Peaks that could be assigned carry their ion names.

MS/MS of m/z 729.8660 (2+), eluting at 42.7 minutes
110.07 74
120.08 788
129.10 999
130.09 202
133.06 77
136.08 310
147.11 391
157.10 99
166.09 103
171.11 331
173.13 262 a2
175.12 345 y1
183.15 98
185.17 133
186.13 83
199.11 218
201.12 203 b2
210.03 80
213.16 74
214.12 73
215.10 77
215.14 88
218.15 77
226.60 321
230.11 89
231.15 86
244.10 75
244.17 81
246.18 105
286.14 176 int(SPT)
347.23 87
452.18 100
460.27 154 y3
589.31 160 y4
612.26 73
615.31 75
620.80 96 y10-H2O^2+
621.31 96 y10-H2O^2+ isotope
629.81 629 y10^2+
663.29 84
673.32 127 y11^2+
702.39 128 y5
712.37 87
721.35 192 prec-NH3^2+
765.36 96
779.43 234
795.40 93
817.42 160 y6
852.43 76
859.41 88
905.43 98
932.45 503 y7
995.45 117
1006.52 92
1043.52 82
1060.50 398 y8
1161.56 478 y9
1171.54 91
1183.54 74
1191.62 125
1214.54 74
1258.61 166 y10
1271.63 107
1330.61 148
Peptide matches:
  ISPTQDDIEWVR | 99%
Elemental formula: C64H99N17O22
Theoretical neutral mass: 1457.7151 Da
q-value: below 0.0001
Species: Arabidopsis thaliana
Residues whose order the peaks leave open: W10-V11

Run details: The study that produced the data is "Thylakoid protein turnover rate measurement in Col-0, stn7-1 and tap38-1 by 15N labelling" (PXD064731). This sample is of Arabidopsis thaliana origin. The proteins underwent trypsin digestion. Mass spectrometer Orbitrap Exploris 240, fragmentation HCD.